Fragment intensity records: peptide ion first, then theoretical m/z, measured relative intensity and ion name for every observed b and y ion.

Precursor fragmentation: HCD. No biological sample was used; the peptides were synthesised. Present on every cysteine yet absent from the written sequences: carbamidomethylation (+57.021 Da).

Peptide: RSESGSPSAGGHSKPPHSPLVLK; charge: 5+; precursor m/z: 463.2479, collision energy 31
147.11 428 y1
244.14 98 b2
260.20 183 y2
285.20 68 y5^2+
359.27 49 y3
373.18 280 b3
397.25 69 y7^2+
460.22 149 b4
485.28 155 y14^3+
494.30 315 y9^2+
508.96 84 y15^3+
517.24 999 b5
537.97 340 y16^3+
569.40 184 y5
570.32 394 y17^3+
599.33 66 y18^3+
604.27 396 b6
618.34 43 y19^3+
656.43 106 y6
670.40 50 y12^2+
727.42 56 y14^2+
793.49 48 y7
806.45 123 y16^2+
890.55 61 y8
987.60 140 y9

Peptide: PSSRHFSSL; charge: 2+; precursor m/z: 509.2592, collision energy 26
132.10 76 y1
185.09 123 b2
219.13 280 y2
283.15 41 b5^2+
306.17 127 y3
356.68 385 b6^2+
400.20 999 b7^2+
417.22 46 y7^2+
428.23 118 b4
443.71 812 b8^2+
460.73 172 y8^2+
565.28 331 b5
590.29 61 y5
712.35 347 b6
746.39 38 y6
799.38 190 b7
833.43 327 y7
886.42 57 b8
920.46 582 y8

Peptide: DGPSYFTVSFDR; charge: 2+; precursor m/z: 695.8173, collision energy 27
173.06 8 b2
175.12 74 y1
270.11 53 b3
290.15 33 y2
357.14 61 b4
437.21 44 y3
520.20 59 b5
524.25 283 y4
609.79 368 y10^2+
623.31 165 y5
638.30 27 y11^2+
667.27 44 b6
724.36 477 y6
768.32 21 b7
871.43 999 y7
1034.49 354 y8
1121.53 179 y9
1218.58 22 y10

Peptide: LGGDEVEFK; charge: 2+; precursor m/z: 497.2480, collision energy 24
147.11 69 y1
171.11 338 b2
228.13 51 b3
294.18 135 y2
343.16 54 b4
412.20 16 y7^2+
423.22 69 y3
440.71 13 y8^2+
472.20 18 b5
522.29 63 y4
571.27 13 b6
651.33 82 y5
700.31 25 b7
766.36 53 y6
823.38 450 y7
847.38 16 b8
880.40 999 y8

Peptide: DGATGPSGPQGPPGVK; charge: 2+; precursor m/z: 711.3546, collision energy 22
147.11 182 y1
345.14 419 b4
402.16 361 b5
497.31 277 y5
510.78 364 y11^2+
539.29 621 y12^2+
554.33 289 y6
589.81 999 y13^2+
625.33 237 y14^2+
779.44 286 y8
836.46 196 y9
925.40 199 b11
1020.55 803 y11
1077.57 659 y12

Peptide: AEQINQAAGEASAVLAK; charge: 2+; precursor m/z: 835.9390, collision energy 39
147.11 222 y1
201.09 619 b2
218.15 325 y2
329.15 999 b3
331.23 430 y3
430.30 230 y4
501.34 141 y5
556.27 50 b5
588.37 162 y6
659.41 162 y7
684.33 40 b6
755.37 33 b7
788.45 37 y8
845.47 193 y9
916.51 186 y10
987.55 139 y11
1012.47 10 b10
1229.65 68 y13

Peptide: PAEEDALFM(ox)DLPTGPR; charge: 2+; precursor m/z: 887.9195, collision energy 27
169.10 476 b2
175.12 259 y1
298.14 657 b3
329.19 154 y3
427.18 393 b4
527.29 999 y5
542.21 438 b5
613.25 366 b6
640.38 429 y6
726.33 288 b7
755.40 223 y7
902.44 195 y8
1049.51 325 y9

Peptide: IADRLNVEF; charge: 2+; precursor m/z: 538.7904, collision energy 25
166.09 629 y1
185.13 94 b2
295.13 126 y2
342.20 77 b6^2+
391.73 190 b7^2+
394.20 41 y3
456.25 287 b8^2+
569.34 41 b5
683.38 328 b6
777.43 37 y6
782.45 999 b7
892.45 183 y7
911.49 831 b8
963.49 171 y8

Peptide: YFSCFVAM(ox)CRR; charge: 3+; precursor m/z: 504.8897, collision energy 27
175.12 27 y1
311.14 70 b2
355.17 8 y5^2+
398.17 7 b3
404.70 9 y6^2+
478.23 70 y7^2+
558.25 90 y8^2+
601.77 999 y9^2+
675.30 330 y10^2+